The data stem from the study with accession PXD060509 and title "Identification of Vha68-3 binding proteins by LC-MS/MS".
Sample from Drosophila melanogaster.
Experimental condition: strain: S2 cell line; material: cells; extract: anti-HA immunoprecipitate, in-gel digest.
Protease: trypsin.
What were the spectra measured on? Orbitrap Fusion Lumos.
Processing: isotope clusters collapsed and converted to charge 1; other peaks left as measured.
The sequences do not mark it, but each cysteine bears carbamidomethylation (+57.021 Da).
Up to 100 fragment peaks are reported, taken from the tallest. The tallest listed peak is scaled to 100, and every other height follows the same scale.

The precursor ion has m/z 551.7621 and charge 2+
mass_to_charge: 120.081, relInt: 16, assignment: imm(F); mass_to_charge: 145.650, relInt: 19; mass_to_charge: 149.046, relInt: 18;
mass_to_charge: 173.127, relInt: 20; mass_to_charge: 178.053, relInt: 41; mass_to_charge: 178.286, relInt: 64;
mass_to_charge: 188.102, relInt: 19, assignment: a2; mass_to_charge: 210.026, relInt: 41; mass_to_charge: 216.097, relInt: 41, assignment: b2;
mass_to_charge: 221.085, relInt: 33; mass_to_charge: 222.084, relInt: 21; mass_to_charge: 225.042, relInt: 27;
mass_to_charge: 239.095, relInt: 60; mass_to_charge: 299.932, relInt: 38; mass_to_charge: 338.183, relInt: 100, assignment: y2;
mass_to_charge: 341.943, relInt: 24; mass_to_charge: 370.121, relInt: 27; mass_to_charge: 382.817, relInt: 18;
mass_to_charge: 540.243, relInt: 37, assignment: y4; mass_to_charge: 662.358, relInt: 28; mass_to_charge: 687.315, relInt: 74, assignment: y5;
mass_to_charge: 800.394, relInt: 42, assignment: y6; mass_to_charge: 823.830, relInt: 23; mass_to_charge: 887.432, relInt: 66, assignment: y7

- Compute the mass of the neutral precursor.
  The neutral mass is 1101.510 Da, from (m/z − 1.00728) × 2.

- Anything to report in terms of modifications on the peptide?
  Modifications to report: none.

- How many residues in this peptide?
  Its length is 9 residues.

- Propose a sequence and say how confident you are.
  NTSIFSDYR (very strong)

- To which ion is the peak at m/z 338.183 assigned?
  m/z 338.183 is identified as y2, representing the last 2 residues (YR), charge 1+.

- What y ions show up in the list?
  y2, y4, y5, y6 and y7.

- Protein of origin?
  Ribosomal L1 domain-containing protein CG13096 (CG13096, Q9VLK2), residues 294 to 302.